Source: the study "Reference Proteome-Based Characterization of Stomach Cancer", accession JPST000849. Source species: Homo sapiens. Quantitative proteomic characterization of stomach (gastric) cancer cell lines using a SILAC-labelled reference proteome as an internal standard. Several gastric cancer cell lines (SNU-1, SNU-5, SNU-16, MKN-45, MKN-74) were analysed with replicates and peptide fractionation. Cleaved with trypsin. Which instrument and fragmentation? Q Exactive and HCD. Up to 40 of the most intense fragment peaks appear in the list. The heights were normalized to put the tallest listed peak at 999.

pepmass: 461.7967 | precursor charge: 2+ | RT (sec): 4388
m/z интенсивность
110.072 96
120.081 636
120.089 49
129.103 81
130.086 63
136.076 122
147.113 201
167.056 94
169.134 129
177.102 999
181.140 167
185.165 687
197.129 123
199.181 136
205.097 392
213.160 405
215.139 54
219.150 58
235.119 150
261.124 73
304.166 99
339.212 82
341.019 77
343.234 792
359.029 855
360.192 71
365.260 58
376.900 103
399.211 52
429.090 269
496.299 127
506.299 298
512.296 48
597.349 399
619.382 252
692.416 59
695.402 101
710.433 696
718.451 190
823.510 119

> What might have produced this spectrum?
VLLTMIAR(+6.02)
Match probability: 0.99

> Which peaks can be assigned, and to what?
* 181.140 = y1
* 365.260 = y3
* 496.299 = y4
* 597.349 = y5
* 710.433 = y6
* 823.510 = y7
* 213.160 = b2
* 692.416 = y6-H2O
* 185.165 = a2

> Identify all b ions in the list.
b2.